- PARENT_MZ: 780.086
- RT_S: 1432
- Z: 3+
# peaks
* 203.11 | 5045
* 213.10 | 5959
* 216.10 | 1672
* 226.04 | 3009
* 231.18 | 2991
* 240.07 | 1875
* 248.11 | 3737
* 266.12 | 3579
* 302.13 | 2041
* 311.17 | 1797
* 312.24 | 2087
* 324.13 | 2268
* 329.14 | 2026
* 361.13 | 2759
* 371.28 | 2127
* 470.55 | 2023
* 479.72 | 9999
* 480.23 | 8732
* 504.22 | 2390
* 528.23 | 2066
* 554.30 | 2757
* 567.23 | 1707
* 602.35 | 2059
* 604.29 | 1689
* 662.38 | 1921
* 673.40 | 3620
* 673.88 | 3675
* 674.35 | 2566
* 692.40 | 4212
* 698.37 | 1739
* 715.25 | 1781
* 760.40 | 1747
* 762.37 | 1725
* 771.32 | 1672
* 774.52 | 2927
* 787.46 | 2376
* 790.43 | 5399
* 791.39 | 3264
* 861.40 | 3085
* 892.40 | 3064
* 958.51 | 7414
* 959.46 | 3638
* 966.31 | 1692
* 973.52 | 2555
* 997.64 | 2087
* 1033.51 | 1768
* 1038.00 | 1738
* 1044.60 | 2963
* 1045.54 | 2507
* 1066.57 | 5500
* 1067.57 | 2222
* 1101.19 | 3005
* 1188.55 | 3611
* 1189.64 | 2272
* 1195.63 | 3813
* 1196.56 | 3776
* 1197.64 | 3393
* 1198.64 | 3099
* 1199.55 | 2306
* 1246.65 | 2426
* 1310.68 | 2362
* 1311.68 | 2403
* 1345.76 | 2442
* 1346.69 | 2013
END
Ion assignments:
248.11  b2-18
266.12  b2
504.22  y13^3
528.23  y4-17
662.38  y11^2
692.40  y5
698.37  y12^2
892.40  y7
1066.57  y9
1067.57  y9 iso1
1101.19  y19^2
1195.63  y10
Rank 1: HKTTIFTDAKESSTVFELKR (prob. 0.90)
Mods: none; Backbone bonds with an ion: 9 of 19; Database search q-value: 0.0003; Measured neutral mass: 2337.236 Da; Order not shown by the fragments: T3-T7, T14-V15, F16-R20

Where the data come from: Taxon: Homo sapiens. Recorded for this sample: strain: HEK293A; material: cells; genotype: co-transfected NTD-RRP1B and CTD-PP1g split TurboID; treatment: biotin labeling; time: 4 h biotin labeling; extract: streptavidin affinity purification, on-bead digestion. Protein cleavage by trypsin. The mass spectrometer used was LTQ Orbitrap, with HCD as the fragmentation method. Low-resolution MS/MS; allow 0.5 m/z on fragment masses.